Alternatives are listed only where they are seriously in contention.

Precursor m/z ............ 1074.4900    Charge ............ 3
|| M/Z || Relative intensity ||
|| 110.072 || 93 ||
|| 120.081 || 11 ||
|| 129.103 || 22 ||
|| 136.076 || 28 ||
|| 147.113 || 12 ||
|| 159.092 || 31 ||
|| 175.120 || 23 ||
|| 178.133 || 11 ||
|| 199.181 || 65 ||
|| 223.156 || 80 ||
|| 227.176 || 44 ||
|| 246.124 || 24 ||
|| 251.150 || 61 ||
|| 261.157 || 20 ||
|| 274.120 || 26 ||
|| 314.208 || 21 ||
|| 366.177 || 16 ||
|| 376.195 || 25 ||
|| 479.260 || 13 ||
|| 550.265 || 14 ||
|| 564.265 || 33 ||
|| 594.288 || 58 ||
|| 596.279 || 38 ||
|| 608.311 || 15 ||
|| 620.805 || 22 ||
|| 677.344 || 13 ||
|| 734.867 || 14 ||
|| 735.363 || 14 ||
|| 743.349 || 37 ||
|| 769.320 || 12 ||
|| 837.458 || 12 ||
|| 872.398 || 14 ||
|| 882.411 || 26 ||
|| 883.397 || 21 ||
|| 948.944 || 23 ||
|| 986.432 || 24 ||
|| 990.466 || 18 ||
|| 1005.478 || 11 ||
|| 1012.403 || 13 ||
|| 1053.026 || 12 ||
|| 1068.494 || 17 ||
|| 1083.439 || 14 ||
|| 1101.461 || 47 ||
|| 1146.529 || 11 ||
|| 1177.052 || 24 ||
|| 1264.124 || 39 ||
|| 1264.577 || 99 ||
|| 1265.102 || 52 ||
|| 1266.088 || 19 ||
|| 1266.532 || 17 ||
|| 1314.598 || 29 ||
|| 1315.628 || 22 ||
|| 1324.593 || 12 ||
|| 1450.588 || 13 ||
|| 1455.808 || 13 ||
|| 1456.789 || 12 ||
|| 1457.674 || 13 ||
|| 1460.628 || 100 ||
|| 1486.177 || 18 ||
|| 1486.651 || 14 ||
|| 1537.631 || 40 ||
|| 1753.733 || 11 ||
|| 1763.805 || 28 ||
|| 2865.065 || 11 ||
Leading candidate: HIDIDPNNAHILDGNAADLQAEC[+57.0215]DAFENK at M+1 [70%]; else HIDIDPNNAHILDGNAADLQ[+0.9840]AEC[+57.0215]DAFENK [15%]
Protein: Glucosamine-6-phosphate deaminase 2 (GNPDA2, Q8TDQ7) | Position in protein: 96-124 | Species: Homo sapiens | Observed mass: 3220.448 Da (M+1 peak)
Ions assigned for the leading candidate:
147.113	y1
261.157	y2
608.311	y5
1012.403	y8
1083.439	y9
1324.593	y11
251.150	b2
366.177	b3
479.260	b4
594.288	b5
990.466	b9
564.265	b10 2+
620.805	b11 2+
677.344	b12 2+
734.867	b13 2+
948.944	b18 2+
1005.478	b19 2+
129.103	y1-H2O
223.156	a2
1068.494	precursor-NH3 3+
110.072	imm(H)
120.081	imm(F)
735.363	b13 2+ isotope

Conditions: Sample origin: Homo sapiens. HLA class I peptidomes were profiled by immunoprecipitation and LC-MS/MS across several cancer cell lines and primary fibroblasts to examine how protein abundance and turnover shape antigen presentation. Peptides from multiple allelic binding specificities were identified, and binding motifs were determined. Recorded for this sample: material: cells; extract: HLA class I bound peptides (immunoprecipitation); fraction: SCX fraction 2. Fragmented by HCD.